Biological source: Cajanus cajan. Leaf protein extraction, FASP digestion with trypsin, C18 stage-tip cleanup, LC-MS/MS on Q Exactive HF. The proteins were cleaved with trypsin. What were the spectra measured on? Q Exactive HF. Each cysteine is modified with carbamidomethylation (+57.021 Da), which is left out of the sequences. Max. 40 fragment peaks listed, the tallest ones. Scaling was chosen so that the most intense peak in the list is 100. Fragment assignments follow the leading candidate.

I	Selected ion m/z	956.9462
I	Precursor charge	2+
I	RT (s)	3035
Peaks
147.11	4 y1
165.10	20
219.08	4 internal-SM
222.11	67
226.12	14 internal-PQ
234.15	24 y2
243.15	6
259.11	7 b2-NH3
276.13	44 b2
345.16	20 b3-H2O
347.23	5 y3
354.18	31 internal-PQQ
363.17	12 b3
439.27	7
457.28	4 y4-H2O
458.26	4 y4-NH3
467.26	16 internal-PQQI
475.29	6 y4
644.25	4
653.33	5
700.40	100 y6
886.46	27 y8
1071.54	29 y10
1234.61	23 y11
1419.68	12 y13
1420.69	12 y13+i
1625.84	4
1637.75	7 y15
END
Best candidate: FQSMGQYGQGEPQQISK
Probability: 99%
Modified residues: none | Elemental formula: C82H125N23O28S | Error: -0.3 ppm | Share of listed intensity explained: 78% | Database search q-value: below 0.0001 | Protein match: LOW protein: ammonium transporter 1-like protein (KK1_007198, A0A151U5G1) | Protein's organism: Cajanus cajan | Residues whose order the peaks leave open: F1-Q2, G5-Q6, G8-Q9, G10-E11, P12-Q13